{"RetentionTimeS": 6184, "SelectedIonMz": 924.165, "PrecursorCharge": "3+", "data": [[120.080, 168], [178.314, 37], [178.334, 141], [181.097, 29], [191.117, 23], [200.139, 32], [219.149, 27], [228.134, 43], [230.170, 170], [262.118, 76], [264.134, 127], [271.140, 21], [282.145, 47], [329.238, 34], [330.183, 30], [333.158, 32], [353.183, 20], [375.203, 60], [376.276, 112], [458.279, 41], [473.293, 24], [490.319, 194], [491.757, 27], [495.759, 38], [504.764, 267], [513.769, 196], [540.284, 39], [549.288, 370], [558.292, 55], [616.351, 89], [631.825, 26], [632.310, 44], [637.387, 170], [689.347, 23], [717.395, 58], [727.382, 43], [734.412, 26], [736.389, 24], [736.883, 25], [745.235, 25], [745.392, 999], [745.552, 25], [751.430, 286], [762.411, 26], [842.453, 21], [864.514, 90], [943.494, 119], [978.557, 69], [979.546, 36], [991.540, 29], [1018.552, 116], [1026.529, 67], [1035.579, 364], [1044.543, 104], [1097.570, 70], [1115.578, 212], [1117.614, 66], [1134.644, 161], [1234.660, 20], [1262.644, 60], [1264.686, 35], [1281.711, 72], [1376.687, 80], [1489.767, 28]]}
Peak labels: 376.276 = y1; 490.319 = y2; 637.387 = y3; 751.430 = y4; 864.514 = y5; 978.557 = y6; 1035.579 = y7; 1134.644 = y8; 1281.711 = y9; 329.238 = b1; 458.279 = b2; 616.351 = b4; 745.392 = b5; 842.453 = b6; 943.494 = b7; 1044.543 = b8; 1115.578 = b9; 1262.644 = b10; 1376.687 = b11; 1489.767 = b12; 473.293 = y2-NH3; 1018.552 = y7-NH3; 1117.614 = y8-NH3; 1264.686 = y9-NH3; 727.382 = b5-H2O; 1026.529 = b8-H2O; 1097.570 = b9-H2O; 717.395 = a5; 1234.660 = a10; 200.139 = NL-CO internal; 228.134 = NL internal; 262.118 = FN internal; 271.140 = VGN internal; 333.158 = AFN internal; 375.203 = FNL internal; 120.080 = F immonium; 230.170 = whole tag
Suggested sequence: (tmt)-VEGTEPTTAFNLFVGNLNFNK(tmt)
Match probability: 99%
Formula: C121[13C]8H198N28[15N]2O37 | Calculated mass: 2769.4743 Da | Matched intensity: 71% | Bond coverage: 19 of 20 | Protein match: Nucleolin (NCL, P19338) | Taxon: Homo sapiens | Observed mass: 2769.473 Da

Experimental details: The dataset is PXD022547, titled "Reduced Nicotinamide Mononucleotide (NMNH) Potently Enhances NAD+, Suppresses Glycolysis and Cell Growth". Sample: Homo sapiens. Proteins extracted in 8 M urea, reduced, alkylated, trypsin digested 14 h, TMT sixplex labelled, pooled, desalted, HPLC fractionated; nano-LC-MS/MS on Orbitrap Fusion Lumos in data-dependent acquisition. Sample conditions: material: cultured cells. Digest: trypsin. Peptides were fragmented with HCD and the spectra were recorded on Orbitrap Fusion Lumos.